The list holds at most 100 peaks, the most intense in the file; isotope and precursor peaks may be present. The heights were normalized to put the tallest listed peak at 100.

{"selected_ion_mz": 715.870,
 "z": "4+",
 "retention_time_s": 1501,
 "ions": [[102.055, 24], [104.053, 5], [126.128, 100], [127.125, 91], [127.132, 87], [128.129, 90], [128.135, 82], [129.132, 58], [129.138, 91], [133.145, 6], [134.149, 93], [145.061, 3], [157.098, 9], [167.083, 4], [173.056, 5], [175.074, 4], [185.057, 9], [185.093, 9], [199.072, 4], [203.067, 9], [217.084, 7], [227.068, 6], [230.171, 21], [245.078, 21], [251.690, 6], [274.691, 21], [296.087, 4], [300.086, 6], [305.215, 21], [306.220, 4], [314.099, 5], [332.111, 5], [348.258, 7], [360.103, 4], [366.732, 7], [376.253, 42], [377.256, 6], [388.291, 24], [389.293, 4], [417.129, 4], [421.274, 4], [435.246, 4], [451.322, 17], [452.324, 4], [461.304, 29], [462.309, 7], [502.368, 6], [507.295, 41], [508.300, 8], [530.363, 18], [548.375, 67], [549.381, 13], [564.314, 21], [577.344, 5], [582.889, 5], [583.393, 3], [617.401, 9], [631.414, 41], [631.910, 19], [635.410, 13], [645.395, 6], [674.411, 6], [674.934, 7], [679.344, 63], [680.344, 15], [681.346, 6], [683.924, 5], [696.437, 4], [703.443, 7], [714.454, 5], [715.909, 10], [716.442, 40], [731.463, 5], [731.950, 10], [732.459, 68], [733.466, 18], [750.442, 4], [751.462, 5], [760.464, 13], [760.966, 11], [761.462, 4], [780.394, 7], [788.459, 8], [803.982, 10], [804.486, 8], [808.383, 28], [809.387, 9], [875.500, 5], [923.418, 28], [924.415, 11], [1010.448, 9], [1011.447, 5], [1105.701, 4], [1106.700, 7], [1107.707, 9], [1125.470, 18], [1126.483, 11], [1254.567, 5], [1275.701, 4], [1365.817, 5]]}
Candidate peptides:
#1 [TMTpro]-AMGDEDSDESGGGSPK[TMTpro]PSPK[TMTpro] - almost certain
Modified residues: a TMTpro tag on the N-terminus, a TMTpro tag on K16 and a TMTpro tag on K20 | Cleavages seen: 19 of 19 | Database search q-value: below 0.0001 | Source protein: Disks large-associated protein 4 (Dlgap4, B1AZP2) | Organism: Mus musculus | Observed mass: 2859.451 Da | Order taken from the database: none
Ions assigned: imm(E) at 102.055; imm(M) at 104.053; reporter at 126.128; reporter at 127.125; reporter at 127.132; reporter at 128.129; reporter at 128.135; reporter at 129.132; reporter at 129.138; reporter at 133.145; reporter at 134.149; int SG at 145.061; int SP-CO at 157.098; int SP-H2O at 167.083; int GD at 173.056; int DS-CO at 175.074; int DS-H2O at 185.057; int SP at 185.093; int ES-H2O at 199.072; int DS at 203.067; int ES at 217.084; int DE-H2O at 227.068; int DE at 245.078; y2++ at 274.691; cleaved tag at 305.215; cleaved tag isotope at 306.220; int EDS-H2O at 314.099; int EDS at 332.111; a1 at 348.258; int DED at 360.103; y4++ at 366.732; b1 at 376.253; b1 isotope at 377.256; int GDED at 417.129; y6+++ at 421.274; y1 at 451.322; y1 isotope at 452.324; b2 at 507.295; b2 isotope at 508.300; y2-H2O at 530.363; y2 at 548.375; y2 isotope at 549.381; b3 at 564.314; y5++ at 582.889; y5++ isotope at 583.393; y3-H2O at 617.401; y6++ at 631.414; y6++ isotope at 631.910; y3 at 635.410; y7++ at 674.934; b4 at 679.344; b4 isotope at 680.344; b4 2nd isotope at 681.346; y8++ at 703.443; y4-H2O at 714.454; y9++ at 731.950; y4 at 732.459; y4 isotope at 733.466; y10-H2O++ at 751.462; y10++ at 760.464; y10++ isotope at 760.966; y10++ 2nd isotope at 761.462; a5 at 780.394; y11++ at 803.982; y11++ isotope at 804.486; b5 at 808.383; b5 isotope at 809.387; b6 at 923.418; b6 isotope at 924.415; b7 at 1010.448; b7 isotope at 1011.447; b8 at 1125.470; b8 isotope at 1126.483

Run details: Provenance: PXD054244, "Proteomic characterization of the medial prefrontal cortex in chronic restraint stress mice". Sample source (organism): Mus musculus. The sample: material: medial prefrontal cortex. The proteins had been digested by trypsin. The spectra were recorded on Orbitrap Fusion Lumos.